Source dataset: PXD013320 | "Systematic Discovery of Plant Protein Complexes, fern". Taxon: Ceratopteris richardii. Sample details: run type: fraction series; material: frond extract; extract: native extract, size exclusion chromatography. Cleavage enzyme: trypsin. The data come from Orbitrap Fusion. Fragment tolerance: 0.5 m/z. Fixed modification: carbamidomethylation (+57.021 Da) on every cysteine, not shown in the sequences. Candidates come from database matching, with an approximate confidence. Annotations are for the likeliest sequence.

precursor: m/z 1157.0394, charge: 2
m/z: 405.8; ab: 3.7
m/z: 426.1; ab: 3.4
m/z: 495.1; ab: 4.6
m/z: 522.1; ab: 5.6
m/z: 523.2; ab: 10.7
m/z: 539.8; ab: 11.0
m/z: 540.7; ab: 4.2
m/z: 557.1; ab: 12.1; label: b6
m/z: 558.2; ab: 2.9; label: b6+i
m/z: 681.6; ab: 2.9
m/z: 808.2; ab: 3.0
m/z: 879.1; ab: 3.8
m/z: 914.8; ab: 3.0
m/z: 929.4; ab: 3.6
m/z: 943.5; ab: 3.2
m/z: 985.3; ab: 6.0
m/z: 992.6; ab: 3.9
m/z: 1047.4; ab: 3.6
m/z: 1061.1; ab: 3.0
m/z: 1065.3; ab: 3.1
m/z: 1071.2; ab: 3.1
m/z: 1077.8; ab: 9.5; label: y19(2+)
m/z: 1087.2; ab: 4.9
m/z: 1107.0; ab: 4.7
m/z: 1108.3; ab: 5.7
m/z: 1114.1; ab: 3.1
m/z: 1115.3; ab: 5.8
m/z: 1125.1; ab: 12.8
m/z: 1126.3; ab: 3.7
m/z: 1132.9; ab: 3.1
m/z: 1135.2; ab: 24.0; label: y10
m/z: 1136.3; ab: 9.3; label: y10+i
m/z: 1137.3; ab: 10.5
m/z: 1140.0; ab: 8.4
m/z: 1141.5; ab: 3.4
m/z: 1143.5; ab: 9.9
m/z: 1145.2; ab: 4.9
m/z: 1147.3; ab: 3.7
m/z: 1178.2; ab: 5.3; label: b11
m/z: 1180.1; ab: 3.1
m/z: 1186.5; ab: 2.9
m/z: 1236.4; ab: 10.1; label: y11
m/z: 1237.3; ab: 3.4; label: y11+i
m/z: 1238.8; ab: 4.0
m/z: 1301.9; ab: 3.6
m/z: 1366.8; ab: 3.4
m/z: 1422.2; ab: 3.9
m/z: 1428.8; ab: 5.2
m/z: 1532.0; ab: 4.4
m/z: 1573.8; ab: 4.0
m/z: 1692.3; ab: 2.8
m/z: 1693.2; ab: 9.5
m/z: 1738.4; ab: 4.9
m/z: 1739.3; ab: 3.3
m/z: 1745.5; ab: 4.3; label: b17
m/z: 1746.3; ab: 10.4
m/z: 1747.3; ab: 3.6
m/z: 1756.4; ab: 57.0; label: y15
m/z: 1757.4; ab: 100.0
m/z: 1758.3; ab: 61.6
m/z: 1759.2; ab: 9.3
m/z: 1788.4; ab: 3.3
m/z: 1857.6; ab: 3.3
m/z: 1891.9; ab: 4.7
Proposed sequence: TGGNQVPEM[Oxidation]FTPANTAIYEEK [fairly high]
Precursor error: +0.5 ppm; Explained intensity: 25%; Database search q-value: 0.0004; Protein match: Tyrosinase copper-binding domain-containing protein (KP509_05G097300, A0A8T2UP64); Residues: 187-207; Organism: Ceratopteris richardii; Measured neutral mass: 2312.064 Da; Order not shown by the fragments: T1-G2, G3-V6, P7-F10, P12-I17, Y18-K21